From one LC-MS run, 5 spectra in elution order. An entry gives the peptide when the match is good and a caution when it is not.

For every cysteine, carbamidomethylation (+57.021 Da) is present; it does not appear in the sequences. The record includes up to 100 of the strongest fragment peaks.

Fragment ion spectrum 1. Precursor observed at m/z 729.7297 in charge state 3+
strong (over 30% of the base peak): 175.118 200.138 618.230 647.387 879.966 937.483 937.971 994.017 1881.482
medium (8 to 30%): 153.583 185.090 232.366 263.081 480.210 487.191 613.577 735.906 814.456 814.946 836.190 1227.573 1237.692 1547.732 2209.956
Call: AKIDMASPNINLRDPVLYR as its M+1 isotope - 90%
Fragment assignments:
| m/z | ion |
|---|---|
| 175.118 | y1+ |
| 185.090 | SP internal |
| 200.138 | b2+ |
| 647.387 | y5+ |
| 814.456 | y14++ |
| 879.966 | y15++ |
| 937.483 | y16++ |
| 994.017 | y17++ |

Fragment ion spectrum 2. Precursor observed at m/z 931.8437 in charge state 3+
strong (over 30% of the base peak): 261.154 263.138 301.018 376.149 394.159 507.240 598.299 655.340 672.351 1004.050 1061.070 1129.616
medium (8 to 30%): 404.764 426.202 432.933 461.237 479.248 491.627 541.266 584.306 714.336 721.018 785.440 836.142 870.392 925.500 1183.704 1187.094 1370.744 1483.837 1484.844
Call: LLGHNHIGSEHLLLGLLREEEGIGGK as its M+2 isotope - 60%
Fragment assignments:
| m/z | ion |
|---|---|
| 261.154 | y3+ |
| 598.299 | b11++ |
| 655.340 | b6-NH3+ |
| 672.351 | b6+ |
| 785.440 | b7+ |
| 925.500 | precursor-NH3+++ |
| 1004.050 | y19++ |
| 1370.744 | y13+ |
| 1483.837 | y14+ |
| 1484.844 | y14+ M+1 |

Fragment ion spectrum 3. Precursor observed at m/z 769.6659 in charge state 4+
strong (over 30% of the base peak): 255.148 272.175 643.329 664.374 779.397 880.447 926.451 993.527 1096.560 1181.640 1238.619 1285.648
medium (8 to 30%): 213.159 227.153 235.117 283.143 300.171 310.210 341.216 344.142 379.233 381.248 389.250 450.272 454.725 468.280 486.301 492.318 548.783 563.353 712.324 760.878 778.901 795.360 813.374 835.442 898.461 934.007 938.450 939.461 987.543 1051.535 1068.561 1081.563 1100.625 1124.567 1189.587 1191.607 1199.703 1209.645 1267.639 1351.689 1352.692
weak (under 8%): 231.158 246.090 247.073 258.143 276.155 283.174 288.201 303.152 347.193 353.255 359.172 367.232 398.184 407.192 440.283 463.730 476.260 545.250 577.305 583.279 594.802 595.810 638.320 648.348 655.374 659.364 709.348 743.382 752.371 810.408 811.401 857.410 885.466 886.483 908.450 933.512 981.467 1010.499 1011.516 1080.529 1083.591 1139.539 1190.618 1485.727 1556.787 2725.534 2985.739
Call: RPEEAETLLGLPVLASIPHLQTAYQAEK as its M+1 isotope - 99%
Fragment assignments:
| m/z | ion |
|---|---|
| 258.143 | y2-H2O+ |
| 276.155 | y2+ |
| 283.143 | b5-H2O++ |
| 310.210 | LPV internal |
| 347.193 | y3+ |
| 367.232 | GLPV internal |
| 381.248 | LGLP internal |
| 398.184 | b7-H2O++ |
| 407.192 | b7++ |
| 454.725 | b8-H2O++ |
| 463.730 | b8++ |
| 468.280 | PVLAS internal |
| 476.260 | PHLQ internal |
| 548.783 | b10++ |
| 577.305 | PHLQT internal |
| 583.279 | b5+ |
| 594.802 | y10++ |
| 638.320 | y5+ |
| 643.329 | y11++ |
| 648.348 | PHLQTA internal |
| 709.348 | y6+ |
| 712.324 | b6+ |
| 743.382 | y13++ |
| 778.901 | y14++ |
| 779.397 | y14++ M+1 |
| 795.360 | b7-H2O+ |
| 810.408 | y7+ |
| 813.374 | b7+ |
| 835.442 | y15++ |
| 898.461 | a8+ |
| 908.450 | b8-H2O+ |
| 926.451 | b8+ |
| 933.512 | y17++ |
| 934.007 | y17++ M+1 |
| 938.450 | y8+ |
| 939.461 | y8+ M+1 |
| 1051.535 | y9+ |
| 1068.561 | a10+ |
| 1096.560 | b10+ |
| 1181.640 | a11+ |
| 1209.645 | b11+ |
| 1267.639 | y11-H2O+ |
| 1285.648 | y11+ |
| 1556.787 | y14+ |

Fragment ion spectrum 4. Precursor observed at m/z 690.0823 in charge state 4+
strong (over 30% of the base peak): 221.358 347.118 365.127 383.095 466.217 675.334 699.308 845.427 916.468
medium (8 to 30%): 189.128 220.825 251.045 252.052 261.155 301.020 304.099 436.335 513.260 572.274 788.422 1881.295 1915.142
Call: FPDPGANPYLAFSAMLM[Oxidation]AGLDGIENK as its M+2 isotope - 35%; else FPDPGANPYLAFSAM[Oxidation]LMAGLDGIENK as its M+2 isotope - 25%
Fragment assignments, taking the likeliest candidate:
| m/z | ion |
|---|---|
| 261.155 | y2+ |
| 675.334 | y6+ |
| 699.308 | b7+ |
| 788.422 | y7+ |
| 845.427 | y8+ |
| 916.468 | y9+ |

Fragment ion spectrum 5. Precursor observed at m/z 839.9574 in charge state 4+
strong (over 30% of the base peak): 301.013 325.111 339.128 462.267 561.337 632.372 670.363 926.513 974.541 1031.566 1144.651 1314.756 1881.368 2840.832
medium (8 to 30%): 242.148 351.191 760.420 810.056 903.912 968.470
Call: QPPPPGLVASCQEAGVIGVLAGIIGTIQATEALK as its M+1 isotope - 55%
Fragment assignments:
| m/z | ion |
|---|---|
| 242.148 | IQ internal |
| 462.267 | PPPGL internal |
| 561.337 | PPPGLV internal |
| 632.372 | y6+ |
| 670.363 | b7-NH3+ |
| 760.420 | y7+ |
| 926.513 | b10-H2O+ |
| 974.541 | y9+ |
| 1031.566 | y10+ |
| 1144.651 | y11+ |
| 1314.756 | y13+ |

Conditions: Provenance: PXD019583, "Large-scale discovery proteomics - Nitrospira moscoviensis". Sampled organism(s): Nitrospira moscoviensis. Recorded for this sample: run type: fraction series; strain: M-1; genome: NZ_CP011801.1; material: cells; medium: NOB mineral salts medium with nitrite; setting: membrane bioreactor, steady state; extract: soluble protein fraction, high pH reversed-phase fractionated; fraction: high pH fraction 8. The protease here was trypsin. The mass spectrometer used for acquisition was Q Exactive.